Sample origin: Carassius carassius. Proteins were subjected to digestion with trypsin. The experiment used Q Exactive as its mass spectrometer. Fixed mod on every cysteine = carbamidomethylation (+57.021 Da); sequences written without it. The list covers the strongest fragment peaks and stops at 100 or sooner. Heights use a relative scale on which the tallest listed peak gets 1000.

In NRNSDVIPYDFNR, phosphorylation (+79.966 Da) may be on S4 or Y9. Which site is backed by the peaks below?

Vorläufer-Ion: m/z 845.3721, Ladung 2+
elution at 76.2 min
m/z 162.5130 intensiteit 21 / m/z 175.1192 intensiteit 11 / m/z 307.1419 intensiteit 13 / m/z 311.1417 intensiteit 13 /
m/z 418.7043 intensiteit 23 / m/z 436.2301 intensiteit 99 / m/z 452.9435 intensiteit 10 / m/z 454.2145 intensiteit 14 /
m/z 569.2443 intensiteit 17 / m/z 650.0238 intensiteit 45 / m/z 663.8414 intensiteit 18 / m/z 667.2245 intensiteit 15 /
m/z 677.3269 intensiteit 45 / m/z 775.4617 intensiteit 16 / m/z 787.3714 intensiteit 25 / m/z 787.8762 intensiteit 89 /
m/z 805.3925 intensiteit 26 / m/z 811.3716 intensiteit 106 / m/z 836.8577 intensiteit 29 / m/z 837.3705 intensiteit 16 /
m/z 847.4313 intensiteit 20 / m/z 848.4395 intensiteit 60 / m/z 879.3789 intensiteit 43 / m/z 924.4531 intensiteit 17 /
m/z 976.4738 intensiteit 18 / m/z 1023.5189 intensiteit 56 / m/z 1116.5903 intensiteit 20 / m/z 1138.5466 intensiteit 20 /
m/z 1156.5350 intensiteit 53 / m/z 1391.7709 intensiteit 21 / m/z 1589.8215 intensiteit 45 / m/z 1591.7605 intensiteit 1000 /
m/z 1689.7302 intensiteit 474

Looking at y6 at 811.3716, b7 at 879.3789 and y8 at 1023.5189, the match is with S4, not with Y9. It sits on S4: NRNS(+79.97)DVIPYDFNR.

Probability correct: 0.99
Annotated peaks:
1689.7302 → parent
811.3716 → y6
436.2301 → y3
1023.5189 → y8
1156.5350 → b10-H3PO4
879.3789 → b7
836.8577 → parent-NH3++
1138.5466 → y9
569.2443 → b5-H3PO4
924.4531 → y7
667.2245 → b5
454.2145 → b4-H3PO4
175.1192 → y1